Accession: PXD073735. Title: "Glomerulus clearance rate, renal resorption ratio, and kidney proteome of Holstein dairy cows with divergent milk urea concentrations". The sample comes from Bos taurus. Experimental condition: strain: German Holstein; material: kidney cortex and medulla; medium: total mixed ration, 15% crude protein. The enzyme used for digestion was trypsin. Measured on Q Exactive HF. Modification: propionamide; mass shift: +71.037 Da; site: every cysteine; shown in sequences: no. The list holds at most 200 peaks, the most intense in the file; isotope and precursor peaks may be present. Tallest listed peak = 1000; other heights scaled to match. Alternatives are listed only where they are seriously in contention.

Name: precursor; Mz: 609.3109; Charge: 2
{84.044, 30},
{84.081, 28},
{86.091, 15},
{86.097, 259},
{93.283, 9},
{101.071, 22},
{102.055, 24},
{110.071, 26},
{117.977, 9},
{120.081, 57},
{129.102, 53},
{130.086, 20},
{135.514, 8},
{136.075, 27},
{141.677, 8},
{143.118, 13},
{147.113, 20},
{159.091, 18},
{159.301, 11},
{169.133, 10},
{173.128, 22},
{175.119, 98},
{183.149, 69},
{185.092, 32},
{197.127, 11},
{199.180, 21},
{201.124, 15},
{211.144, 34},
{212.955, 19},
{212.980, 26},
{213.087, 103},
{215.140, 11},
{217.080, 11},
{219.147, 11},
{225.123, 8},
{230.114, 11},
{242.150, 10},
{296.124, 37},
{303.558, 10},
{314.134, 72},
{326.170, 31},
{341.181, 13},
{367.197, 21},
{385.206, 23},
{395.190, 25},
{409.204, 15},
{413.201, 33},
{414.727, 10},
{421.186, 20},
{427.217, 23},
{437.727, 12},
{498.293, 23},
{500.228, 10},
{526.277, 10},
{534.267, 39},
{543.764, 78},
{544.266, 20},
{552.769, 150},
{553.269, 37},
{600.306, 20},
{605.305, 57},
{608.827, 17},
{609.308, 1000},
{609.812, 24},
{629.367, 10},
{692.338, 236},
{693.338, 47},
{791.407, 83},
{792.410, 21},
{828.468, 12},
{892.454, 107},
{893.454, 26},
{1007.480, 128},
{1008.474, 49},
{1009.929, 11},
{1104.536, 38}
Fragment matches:
175.12 y1
421.19 y3
534.27 y4
605.31 y5
692.34 y6
791.41 y7
892.45 y8
1007.48 y9
1104.54 y10
552.77 y10^2
211.14 b2
326.17 b3
427.22 b4
437.73 y8-H2O^2
543.76 y10-H2O^2
409.20 b4-H2O
183.15 a2
600.31 precursor-H2O^2
609.31 precursor^2
173.13 internal TV-CO
185.09 internal PD-CO
201.12 internal TV
213.09 internal PD
217.08 internal DT
296.12 internal PDT-H2O
314.13 internal PDT
413.20 internal PDTV
86.10 L/I immonium
544.27 y10-H2O^2 iso1
553.27 y10^2 iso1
609.81 precursor^2 iso1
693.34 y6 iso1
792.41 y7 iso1
893.45 y8 iso1
Call: LPDTVSAIMDR
Posterior probability: 99%
Mods: none; Calculated mass: 1216.6122 Da; Backbone bonds with an ion: 9 of 10; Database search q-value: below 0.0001; Source protein: Aminopeptidase N (ANPEP, P79098); Location: 530-540; Order not fixed by the main ion series: M9-D10